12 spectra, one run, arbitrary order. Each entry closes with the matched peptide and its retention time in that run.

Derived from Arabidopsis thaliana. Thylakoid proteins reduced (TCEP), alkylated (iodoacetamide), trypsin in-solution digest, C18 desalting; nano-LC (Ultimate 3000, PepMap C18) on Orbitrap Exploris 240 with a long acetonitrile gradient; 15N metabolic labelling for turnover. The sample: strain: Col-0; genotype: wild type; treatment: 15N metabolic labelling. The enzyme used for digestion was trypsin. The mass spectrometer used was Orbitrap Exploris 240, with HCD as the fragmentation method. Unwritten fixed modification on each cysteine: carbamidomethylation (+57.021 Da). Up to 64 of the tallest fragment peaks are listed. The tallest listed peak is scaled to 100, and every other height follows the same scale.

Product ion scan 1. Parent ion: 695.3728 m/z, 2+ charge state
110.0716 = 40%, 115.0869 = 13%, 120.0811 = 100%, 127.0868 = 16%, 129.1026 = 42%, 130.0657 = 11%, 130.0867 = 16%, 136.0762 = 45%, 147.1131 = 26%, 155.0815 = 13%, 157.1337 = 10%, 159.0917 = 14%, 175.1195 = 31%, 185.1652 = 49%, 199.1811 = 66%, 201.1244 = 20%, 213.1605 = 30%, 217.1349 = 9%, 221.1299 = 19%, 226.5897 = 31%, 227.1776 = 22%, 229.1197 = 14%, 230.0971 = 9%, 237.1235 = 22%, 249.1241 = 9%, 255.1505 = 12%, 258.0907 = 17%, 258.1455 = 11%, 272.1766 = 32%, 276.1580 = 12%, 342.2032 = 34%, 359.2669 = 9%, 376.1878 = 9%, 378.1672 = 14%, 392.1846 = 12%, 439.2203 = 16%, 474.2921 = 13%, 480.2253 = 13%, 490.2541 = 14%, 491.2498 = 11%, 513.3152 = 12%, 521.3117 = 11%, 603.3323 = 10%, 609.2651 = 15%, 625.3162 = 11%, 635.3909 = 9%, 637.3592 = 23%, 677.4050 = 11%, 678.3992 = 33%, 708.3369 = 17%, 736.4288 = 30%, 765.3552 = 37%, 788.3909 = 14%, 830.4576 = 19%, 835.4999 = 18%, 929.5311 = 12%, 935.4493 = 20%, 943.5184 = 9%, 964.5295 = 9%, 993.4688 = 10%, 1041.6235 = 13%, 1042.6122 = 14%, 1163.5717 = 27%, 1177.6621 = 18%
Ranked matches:
  LLDLFYSVYEK - 99%
Assigned peaks:
120.0811  imm. F
129.1026  y1-H2O
130.0867  y1-NH3
136.0762  imm. Y
147.1131  y1
199.1811  a2
227.1776  b2
258.1455  y2-H2O
276.1580  y2
342.2032  b3
376.1878  int. DLF
392.1846  int. VYE
439.2203  y3
625.3162  y5
788.3909  y6
935.4493  y7
1163.5717  y9
Probably co-isolated: NDIHEVGPMEEVVYDLVK (3+, m/z 696.01): y3 359.2669, y4 474.2921, b4 480.2253, b5 609.2651, y5 637.3592, b6 708.3369, y6 736.4288, b7 765.3552, y7 835.4999
Recorded at 68.6 min

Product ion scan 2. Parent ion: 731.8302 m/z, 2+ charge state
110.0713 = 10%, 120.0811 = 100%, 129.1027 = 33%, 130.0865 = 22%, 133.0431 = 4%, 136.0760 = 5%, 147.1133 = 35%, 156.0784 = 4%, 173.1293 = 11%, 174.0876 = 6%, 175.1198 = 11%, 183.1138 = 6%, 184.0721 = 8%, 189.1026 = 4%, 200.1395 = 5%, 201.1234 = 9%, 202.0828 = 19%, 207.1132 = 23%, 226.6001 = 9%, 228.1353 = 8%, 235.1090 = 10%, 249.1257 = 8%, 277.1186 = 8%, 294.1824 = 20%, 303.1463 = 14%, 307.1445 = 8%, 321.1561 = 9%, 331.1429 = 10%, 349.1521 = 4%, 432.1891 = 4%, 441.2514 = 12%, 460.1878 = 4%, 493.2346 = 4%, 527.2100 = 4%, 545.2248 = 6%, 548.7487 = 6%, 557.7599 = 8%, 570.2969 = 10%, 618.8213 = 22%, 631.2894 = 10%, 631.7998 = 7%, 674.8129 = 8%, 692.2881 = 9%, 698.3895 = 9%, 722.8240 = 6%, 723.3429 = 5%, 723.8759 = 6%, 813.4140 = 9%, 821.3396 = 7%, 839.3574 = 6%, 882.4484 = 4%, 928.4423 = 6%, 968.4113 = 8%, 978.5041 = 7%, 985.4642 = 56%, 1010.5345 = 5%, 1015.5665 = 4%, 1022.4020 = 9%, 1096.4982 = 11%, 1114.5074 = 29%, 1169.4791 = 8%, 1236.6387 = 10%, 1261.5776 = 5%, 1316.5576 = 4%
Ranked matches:
  GGSFEGDDKEFFK - 99%
Assigned peaks:
120.0811  imm. F
129.1027  y1-H2O
130.0865  y1-NH3
147.1133  y1
174.0876  a3
184.0721  b3-H2O
202.0828  b3
207.1132  int. SF-CO
235.1090  int. SF
249.1257  int. FE-CO
277.1186  int. FE
294.1824  y2
321.1561  a4
331.1429  b4-H2O
349.1521  b4
441.2514  y3
460.1878  b5-H2O
493.2346  y8++
548.7487  y9-H2O++
557.7599  y9++
570.2969  y4
631.2894  y10++
674.8129  y11++
698.3895  y5
722.8240  precursor-H2O++
813.4140  y6
928.4423  y7
985.4642  y8
1022.4020  b10
1096.4982  y9-H2O
1114.5074  y9
1169.4791  b11
1261.5776  y10
1316.5576  b12
Recorded at 29.4 min

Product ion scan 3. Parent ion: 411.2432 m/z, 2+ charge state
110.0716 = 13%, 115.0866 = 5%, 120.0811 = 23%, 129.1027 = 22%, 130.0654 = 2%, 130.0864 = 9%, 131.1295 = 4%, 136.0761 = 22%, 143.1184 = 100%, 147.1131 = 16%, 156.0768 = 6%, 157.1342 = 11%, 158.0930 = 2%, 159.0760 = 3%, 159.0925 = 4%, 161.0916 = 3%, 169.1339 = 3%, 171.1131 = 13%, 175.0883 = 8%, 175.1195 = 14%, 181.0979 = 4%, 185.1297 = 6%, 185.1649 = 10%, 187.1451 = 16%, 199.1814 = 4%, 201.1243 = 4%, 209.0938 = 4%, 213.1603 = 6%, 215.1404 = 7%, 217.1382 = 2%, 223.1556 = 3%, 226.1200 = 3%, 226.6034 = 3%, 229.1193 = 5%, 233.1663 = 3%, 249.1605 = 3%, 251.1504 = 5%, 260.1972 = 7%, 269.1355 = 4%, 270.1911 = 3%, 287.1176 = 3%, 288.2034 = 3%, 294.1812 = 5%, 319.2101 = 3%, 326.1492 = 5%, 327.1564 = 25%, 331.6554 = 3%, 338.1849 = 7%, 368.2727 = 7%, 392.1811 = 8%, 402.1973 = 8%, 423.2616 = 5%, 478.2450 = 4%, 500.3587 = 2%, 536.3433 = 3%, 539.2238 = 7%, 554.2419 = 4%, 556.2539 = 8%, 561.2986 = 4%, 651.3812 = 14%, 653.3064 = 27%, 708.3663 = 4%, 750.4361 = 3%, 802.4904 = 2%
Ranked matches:
  AVDIYLK - 99%
Assigned peaks:
129.1027  y1-H2O
130.0864  y1-NH3
136.0761  imm. Y
143.1184  a2
147.1131  y1
171.1131  b2
260.1972  y2
392.1811  int. DIY
423.2616  y3
536.3433  y4
750.4361  y6
Recorded at 29.4 min

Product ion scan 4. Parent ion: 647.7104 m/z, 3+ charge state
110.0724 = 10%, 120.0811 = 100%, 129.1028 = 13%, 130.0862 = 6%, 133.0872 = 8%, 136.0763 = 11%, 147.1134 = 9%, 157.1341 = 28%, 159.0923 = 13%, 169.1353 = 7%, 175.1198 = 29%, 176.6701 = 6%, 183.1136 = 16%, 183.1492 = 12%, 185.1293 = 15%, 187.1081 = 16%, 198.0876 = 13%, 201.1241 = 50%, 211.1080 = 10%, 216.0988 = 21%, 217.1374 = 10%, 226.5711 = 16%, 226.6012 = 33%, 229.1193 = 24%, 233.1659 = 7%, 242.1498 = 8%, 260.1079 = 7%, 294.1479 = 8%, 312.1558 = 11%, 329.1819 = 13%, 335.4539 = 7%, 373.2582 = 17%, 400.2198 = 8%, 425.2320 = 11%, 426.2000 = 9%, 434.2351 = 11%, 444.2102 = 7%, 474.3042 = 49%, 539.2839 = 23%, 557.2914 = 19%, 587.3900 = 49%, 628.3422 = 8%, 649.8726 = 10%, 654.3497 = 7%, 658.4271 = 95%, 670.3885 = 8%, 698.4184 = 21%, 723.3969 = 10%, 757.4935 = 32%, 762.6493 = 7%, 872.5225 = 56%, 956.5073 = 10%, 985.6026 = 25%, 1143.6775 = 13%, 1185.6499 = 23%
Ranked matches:
  EVTNLLQSALDVALTVVR - 99%
Assigned peaks:
157.1341  int. AL-CO
175.1198  y1
185.1293  int. AL
198.0876  int. TN-H2O
201.1241  a2
211.1080  b2-H2O
216.0988  int. TN
229.1193  b2
242.1498  int. LQ
312.1558  b3-H2O
329.1819  int. TNL
373.2582  y3
400.2198  int. LQSA
426.2000  b4-H2O
444.2102  b4
474.3042  y4
539.2839  b5-H2O
557.2914  b5
587.3900  y5
658.4271  y6
757.4935  y7
872.5225  y8
956.5073  b9
985.6026  y9
1143.6775  y11
Recorded at 104.9 min

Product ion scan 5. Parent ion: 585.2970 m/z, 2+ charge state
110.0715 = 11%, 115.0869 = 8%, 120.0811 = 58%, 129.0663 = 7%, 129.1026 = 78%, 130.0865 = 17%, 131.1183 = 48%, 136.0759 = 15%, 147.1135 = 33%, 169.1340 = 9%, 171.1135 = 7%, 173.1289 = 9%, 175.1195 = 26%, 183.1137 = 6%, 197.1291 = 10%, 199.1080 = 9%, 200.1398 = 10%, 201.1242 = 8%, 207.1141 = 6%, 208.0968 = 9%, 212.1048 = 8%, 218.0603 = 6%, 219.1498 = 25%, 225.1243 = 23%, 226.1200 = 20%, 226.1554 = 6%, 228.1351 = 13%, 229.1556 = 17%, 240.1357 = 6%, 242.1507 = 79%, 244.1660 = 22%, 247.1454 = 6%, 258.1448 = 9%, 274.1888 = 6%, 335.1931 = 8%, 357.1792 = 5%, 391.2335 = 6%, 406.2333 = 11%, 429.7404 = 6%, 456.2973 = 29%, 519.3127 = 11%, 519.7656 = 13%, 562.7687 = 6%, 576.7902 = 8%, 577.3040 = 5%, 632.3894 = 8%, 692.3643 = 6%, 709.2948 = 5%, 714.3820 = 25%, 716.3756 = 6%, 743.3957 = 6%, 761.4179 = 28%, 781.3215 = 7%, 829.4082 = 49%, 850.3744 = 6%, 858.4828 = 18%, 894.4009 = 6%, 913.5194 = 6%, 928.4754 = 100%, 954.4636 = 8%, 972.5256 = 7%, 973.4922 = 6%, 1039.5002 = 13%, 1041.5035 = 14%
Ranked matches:
  KSFDVSDFPK - 99%
Assigned peaks:
120.0811  imm. F
129.1026  y1-H2O
130.0865  y1-NH3
147.1135  y1
199.1080  b2-NH3
226.1554  y2-H2O
244.1660  y2
391.2335  y3
576.7902  precursor-NH3++
577.3040  b5
692.3643  y6
954.4636  y8
1041.5035  y9
Probably co-isolated: LQVDEEPAIR (2+, m/z 585.31): y1 175.1195, b2 242.1507, y4 456.2973, y6 714.3820, y7 829.4082, y8 928.4754
Recorded at 28.7 min

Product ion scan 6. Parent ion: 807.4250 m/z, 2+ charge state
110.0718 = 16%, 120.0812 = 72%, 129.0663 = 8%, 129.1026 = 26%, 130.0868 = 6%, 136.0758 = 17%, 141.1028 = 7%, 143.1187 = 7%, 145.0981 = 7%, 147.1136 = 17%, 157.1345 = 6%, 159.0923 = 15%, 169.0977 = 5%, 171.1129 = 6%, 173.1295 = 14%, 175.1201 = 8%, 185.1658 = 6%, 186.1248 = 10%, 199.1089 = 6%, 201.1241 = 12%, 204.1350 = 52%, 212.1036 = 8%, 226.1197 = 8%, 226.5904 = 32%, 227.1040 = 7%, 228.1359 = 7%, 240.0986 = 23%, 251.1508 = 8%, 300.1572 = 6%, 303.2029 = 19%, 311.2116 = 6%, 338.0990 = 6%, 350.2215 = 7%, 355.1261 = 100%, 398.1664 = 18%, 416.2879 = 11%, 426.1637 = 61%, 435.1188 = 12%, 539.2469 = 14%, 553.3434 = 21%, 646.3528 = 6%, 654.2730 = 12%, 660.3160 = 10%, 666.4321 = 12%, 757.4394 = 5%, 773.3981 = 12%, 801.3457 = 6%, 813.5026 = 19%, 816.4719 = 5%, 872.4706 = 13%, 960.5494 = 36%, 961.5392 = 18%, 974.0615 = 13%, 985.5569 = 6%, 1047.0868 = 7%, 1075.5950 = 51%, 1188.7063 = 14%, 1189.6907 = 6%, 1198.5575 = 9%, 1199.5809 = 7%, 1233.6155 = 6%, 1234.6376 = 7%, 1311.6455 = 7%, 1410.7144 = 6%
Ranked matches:
  [-17.0265]-QQDALDFFLHLVGK - 99%
Assigned peaks:
110.0718  imm. H
120.0812  imm. F
129.1026  y1-H2O
130.0868  y1-NH3
147.1136  y1
186.1248  y2-H2O
204.1350  y2
212.1036  a2
240.0986  b2
251.1508  int. LH
300.1572  int. DAL
303.2029  y3
338.0990  b3-NH3
350.2215  int. HLV
355.1261  b3
398.1664  a4
416.2879  y4
426.1637  b4
539.2469  b5
553.3434  y5
654.2730  b6
666.4321  y6
801.3457  b7
813.5026  y7
1075.5950  y9
1198.5575  b10
1311.6455  b11
1410.7144  b12
Recorded at 101.7 min

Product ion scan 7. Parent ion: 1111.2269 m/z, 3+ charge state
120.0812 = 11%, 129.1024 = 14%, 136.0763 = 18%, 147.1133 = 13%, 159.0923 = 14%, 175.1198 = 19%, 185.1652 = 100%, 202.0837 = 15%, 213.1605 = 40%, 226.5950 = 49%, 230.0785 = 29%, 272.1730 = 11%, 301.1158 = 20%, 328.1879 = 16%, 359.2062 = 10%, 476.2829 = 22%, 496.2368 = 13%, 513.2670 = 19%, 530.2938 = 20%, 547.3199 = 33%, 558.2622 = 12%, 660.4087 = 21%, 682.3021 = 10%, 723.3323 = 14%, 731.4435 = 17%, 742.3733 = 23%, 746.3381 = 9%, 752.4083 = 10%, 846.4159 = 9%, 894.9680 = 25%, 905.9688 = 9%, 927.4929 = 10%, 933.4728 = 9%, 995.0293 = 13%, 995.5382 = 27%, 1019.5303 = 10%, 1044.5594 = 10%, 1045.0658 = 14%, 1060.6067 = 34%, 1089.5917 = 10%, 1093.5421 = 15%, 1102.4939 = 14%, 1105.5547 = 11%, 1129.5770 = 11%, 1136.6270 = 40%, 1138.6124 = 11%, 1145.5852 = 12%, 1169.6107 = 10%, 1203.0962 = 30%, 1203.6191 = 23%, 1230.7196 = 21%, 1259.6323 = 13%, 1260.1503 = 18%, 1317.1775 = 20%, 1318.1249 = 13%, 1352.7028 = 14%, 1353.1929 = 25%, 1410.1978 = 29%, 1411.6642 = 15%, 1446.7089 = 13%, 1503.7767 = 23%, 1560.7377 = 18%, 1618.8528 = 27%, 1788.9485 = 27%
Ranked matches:
  LVDNADADIDSDVTVGIDSGEGISELAIASNKK - 99%
Assigned peaks:
129.1024  y1-H2O
147.1133  y1
185.1652  a2
202.0837  int. SN
213.1605  b2
230.0785  int. DN
301.1158  int. DNA
328.1879  b3
476.2829  y4
496.2368  b5-NH3
513.2670  b5
530.2938  y5-NH3
547.3199  y5
660.4087  y6
682.3021  b7-NH3
731.4435  y7
752.4083  y15++
894.9680  y18++
995.0293  y20++
995.5382  y20++ M+1
1044.5594  y21++
1045.0658  y21++ M+1
1060.6067  y10
1093.5421  y22-NH3++
1105.5547  precursor-NH3+++
1145.5852  y23++
1203.0962  y24++
1230.7196  y12
1259.6323  y25++
1317.1775  y26++
1352.7028  y27++
1353.1929  y27++ M+1
1410.1978  y28++
1503.7767  y15
1618.8528  y16
1788.9485  y18
Recorded at 66.3 min

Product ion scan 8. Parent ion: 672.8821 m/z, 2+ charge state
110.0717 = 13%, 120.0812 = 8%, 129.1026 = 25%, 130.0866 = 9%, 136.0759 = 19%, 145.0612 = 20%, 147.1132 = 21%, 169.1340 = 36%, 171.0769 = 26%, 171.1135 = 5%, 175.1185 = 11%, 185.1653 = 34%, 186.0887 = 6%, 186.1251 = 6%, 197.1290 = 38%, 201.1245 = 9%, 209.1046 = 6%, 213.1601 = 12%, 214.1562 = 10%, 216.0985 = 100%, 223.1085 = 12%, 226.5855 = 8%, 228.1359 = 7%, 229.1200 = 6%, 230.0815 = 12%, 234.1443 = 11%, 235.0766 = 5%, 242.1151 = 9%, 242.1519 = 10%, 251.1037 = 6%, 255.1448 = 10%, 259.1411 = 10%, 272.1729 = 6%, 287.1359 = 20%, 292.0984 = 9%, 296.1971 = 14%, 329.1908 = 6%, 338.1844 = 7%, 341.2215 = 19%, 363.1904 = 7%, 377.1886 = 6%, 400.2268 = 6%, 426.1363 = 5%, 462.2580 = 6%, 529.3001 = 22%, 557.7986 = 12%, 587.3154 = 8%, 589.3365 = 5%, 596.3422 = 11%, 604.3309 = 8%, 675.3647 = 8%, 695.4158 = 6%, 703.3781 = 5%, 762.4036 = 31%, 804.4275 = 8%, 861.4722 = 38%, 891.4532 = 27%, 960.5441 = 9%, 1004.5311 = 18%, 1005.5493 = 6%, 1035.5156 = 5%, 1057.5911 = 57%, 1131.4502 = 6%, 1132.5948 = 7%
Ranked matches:
  LVQLSTNSNQIK - 99%
Assigned peaks:
129.1026  y1-H2O
130.0866  y1-NH3
147.1132  y1
185.1653  a2
213.1601  b2
341.2215  b3
557.7986  y10-H2O++
589.3365  y5
703.3781  y6
804.4275  y7
891.4532  y8
1004.5311  y9
1132.5948  y10
Probably co-isolated: SGAAPVVSAAAVESK (2+, m/z 672.37): b2 145.0612, b3 216.0985, y2 234.1443, b4 287.1359, y3 363.1904, y4 462.2580, y6 604.3309, y7 675.3647, y8 762.4036, y9 861.4722, y10 960.5441, y11 1057.5911
Recorded at 26.3 min

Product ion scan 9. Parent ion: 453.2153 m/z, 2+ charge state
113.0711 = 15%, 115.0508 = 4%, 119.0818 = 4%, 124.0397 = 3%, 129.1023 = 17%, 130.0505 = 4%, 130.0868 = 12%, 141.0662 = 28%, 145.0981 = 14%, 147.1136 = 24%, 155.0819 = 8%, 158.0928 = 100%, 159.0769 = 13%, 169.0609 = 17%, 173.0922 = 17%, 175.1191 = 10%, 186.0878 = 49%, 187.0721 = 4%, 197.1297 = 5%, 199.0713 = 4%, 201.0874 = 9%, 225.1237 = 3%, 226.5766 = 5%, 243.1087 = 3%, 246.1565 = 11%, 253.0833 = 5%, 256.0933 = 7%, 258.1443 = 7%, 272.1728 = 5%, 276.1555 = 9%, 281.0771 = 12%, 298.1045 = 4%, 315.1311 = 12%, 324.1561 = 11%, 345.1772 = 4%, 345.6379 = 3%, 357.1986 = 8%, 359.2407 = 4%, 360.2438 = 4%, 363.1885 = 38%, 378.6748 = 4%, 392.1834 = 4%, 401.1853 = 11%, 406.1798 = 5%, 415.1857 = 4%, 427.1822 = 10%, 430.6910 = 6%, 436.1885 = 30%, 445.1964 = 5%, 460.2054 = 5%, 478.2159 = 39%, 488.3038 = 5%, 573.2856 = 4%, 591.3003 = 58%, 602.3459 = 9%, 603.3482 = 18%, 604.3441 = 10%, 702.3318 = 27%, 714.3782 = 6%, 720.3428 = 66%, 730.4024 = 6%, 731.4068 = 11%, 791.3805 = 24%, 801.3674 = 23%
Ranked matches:
  NAELDSEK - 99%
Assigned peaks:
129.1023  y1-H2O
130.0868  y1-NH3
147.1136  y1
158.0928  a2
169.0609  b2-NH3
173.0922  int. AE-CO
186.0878  b2
201.0874  int. AE
258.1443  y2-H2O
276.1555  y2
298.1045  b3-NH3
315.1311  b3
345.1772  y3-H2O
363.1885  y3
445.1964  int. ELDS
460.2054  y4-H2O
478.2159  y4
573.2856  y5-H2O
591.3003  y5
702.3318  y6-H2O
720.3428  y6
791.3805  y7
Recorded at 13.7 min

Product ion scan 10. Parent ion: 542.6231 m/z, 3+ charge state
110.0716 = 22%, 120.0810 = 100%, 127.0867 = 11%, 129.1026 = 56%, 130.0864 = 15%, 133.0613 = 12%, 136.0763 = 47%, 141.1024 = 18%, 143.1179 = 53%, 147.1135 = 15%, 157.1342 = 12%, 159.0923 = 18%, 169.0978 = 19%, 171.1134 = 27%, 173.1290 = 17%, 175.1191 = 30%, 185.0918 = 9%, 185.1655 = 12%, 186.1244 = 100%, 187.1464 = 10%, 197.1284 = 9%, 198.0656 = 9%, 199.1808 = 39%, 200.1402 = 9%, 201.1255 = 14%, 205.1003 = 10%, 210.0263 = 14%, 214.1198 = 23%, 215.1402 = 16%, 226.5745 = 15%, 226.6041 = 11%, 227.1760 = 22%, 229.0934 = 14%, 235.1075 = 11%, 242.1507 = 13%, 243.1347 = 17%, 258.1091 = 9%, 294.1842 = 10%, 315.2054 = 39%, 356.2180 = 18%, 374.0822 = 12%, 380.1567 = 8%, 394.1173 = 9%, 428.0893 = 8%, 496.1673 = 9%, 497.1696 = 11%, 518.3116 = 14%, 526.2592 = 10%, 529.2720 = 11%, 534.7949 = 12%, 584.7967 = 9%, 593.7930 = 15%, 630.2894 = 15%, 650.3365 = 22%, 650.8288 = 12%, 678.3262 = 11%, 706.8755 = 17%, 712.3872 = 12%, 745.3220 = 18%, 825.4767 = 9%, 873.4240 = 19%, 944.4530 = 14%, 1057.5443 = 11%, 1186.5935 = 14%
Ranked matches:
  NVLLELAKDEYYR - 99%
Assigned peaks:
136.0763  imm. Y
175.1191  y1
186.1244  a2
214.1198  b2
356.2180  int. LLE
529.2720  y8++
584.7967  y9-H2O++
593.7930  y9++
630.2894  y4
650.3365  y10++
706.8755  y11++
745.3220  y5
873.4240  y6
944.4530  y7
1057.5443  y8
1186.5935  y9
Recorded at 50.7 min

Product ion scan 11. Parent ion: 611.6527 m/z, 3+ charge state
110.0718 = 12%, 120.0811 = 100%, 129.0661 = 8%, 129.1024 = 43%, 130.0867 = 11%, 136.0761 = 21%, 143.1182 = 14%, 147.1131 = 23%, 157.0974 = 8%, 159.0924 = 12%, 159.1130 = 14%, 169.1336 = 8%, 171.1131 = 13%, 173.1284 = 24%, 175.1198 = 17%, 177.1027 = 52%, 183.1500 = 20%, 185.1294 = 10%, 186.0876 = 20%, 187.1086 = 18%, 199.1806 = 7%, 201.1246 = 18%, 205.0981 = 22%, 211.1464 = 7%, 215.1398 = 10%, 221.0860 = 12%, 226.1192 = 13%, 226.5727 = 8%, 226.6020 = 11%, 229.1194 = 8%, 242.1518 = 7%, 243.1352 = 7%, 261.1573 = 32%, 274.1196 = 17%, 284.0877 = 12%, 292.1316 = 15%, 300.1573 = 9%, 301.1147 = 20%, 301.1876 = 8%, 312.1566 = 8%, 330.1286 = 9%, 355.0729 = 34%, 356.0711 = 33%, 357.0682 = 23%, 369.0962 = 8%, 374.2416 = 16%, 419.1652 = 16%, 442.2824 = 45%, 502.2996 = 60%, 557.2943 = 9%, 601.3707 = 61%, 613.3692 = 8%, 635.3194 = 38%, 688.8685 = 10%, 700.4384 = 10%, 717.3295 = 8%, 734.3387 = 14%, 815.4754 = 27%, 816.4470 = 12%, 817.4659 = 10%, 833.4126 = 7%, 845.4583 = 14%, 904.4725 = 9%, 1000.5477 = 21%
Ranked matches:
  GFSIEEAVGQDVVGALNK - 99%
Assigned peaks:
120.0811  imm. F
129.0661  int. GA
129.1024  y1-H2O
130.0867  y1-NH3
143.1182  int. AV-CO
147.1131  y1
157.0974  int. VG
171.1131  int. AV
173.1284  int. SI-CO
177.1027  a2
185.1294  int. AL
186.0876  int. GQ
201.1246  int. SI
205.0981  b2
215.1398  int. IE-CO
242.1518  int. GAL
243.1352  int. IE
261.1573  y2
274.1196  b3-H2O
292.1316  b3
300.1573  int. EAV
301.1147  int. GQD
301.1876  y6++
330.1286  int. EEA
374.2416  y3
502.2996  y5
601.3707  y6
700.4384  y7
734.3387  b7
815.4754  y8
833.4126  b8
1000.5477  y10
Recorded at 68.5 min

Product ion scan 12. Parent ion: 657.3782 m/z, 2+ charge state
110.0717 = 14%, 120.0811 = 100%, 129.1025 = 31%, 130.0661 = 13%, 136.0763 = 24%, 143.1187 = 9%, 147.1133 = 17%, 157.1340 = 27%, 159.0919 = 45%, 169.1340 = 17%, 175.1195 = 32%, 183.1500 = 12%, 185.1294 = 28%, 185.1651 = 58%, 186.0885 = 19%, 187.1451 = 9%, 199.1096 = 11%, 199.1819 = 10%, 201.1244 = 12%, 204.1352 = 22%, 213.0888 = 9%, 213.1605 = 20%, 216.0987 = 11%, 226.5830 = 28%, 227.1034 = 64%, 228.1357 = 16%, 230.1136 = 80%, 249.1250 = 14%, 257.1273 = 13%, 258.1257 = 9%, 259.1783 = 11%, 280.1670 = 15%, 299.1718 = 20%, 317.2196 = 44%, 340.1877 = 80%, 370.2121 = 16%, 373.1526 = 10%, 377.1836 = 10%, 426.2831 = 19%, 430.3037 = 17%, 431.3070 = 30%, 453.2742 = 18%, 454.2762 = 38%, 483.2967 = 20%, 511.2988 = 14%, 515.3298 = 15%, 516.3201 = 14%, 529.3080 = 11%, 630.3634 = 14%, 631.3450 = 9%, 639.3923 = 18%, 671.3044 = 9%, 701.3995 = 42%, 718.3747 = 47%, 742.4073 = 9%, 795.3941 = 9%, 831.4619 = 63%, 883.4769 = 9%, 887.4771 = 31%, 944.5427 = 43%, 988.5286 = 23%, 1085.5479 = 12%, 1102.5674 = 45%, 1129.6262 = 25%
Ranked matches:
  LAGQLLSDLIDR - 99%
Assigned peaks:
157.1340  a2
175.1195  y1
185.1294  b2
257.1273  int. AGQ
299.1718  int. GQL
370.2121  b4
483.2967  b5
516.3201  y4
631.3450  y5
718.3747  y6
831.4619  y7
944.5427  y8
1129.6262  y10
Probably co-isolated: VINTWADIINR (2+, m/z 657.87): b2 213.1605, y4 515.3298, y5 630.3634, y6 701.3995, y7 887.4771, y8 988.5286, y9 1102.5674
Recorded at 62.6 min